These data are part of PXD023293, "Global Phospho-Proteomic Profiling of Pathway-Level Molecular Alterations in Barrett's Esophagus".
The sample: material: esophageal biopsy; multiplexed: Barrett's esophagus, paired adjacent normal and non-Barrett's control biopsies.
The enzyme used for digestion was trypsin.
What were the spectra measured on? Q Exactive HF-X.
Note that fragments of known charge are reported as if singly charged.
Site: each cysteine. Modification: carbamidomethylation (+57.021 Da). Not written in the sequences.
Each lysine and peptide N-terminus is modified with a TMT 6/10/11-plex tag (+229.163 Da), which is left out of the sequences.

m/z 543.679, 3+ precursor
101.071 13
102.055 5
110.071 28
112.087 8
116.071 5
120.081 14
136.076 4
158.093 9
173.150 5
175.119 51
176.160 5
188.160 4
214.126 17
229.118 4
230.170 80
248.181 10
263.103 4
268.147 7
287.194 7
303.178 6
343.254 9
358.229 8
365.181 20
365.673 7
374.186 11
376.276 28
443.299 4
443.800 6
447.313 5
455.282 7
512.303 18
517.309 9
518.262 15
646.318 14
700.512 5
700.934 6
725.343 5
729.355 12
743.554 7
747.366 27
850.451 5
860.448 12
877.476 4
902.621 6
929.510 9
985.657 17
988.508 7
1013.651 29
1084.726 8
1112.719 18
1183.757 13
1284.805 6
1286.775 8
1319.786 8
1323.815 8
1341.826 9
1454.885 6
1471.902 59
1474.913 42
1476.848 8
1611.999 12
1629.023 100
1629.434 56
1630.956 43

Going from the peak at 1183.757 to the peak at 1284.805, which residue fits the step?
The step is 101.048; threonine (T) has residue mass 101.048 and matches it.

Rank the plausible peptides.
LKANQVATGIR [near certain]

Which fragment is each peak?
immonium Q at 101.071; immonium R-NH3 at 112.087; y1-NH3 at 158.093; y1 at 175.119; tag ion at 230.170; b1 at 343.254; b4^2+ at 443.299; y5 at 517.309; b2 at 700.512; a3 at 743.554; y9 at 929.510; a5 at 985.657; b5 at 1013.651; a6 at 1084.726; b6 at 1112.719; b7 at 1183.757; b8 at 1284.805; y10 at 1286.775; b9-H2O at 1323.815; b9 at 1341.826; precursor at 1629.023

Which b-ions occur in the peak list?
b1, b2, b4, b5, b6, b7, b8 and b9.